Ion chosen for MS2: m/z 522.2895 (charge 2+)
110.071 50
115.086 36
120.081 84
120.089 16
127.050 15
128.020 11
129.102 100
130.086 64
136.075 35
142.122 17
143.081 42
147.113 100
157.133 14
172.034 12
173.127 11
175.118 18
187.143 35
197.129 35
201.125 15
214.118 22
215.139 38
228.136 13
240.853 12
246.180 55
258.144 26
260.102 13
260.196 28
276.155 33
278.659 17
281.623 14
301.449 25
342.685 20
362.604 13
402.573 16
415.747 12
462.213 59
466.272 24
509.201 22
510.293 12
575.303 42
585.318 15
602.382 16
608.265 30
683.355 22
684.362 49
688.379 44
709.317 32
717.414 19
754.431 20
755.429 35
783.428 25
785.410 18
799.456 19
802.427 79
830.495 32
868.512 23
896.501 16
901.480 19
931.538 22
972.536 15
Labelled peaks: 115.086 is a2, 129.102 is y1-H2O, 130.086 is y1-NH3, 143.081 is b2, 147.113 is y1, 258.144 is y2-H2O, 276.155 is y2, 462.213 is y4, 575.303 is y5, 688.379 is y6, 785.410 is y7-NH3, 802.427 is y7, 972.536 is y9
Candidate: AAVNLLGEEK
Confidence in the match: secure, 99%
PTMs: none
Molecular formula: C45H78N12O16
Monoisotopic mass: 1042.5659 Da
Error: -1.4 ppm
Explained intensity: 37%
Cleavages seen: 8 of 9
Observed mass: 1042.564 Da
Order taken from the database: G7-E8

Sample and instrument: The sample analysed here came from Sus scrofa domesticus. Protein cleavage by trypsin. Spectra were acquired by HCD fragmentation; the instrument was Q Exactive HF.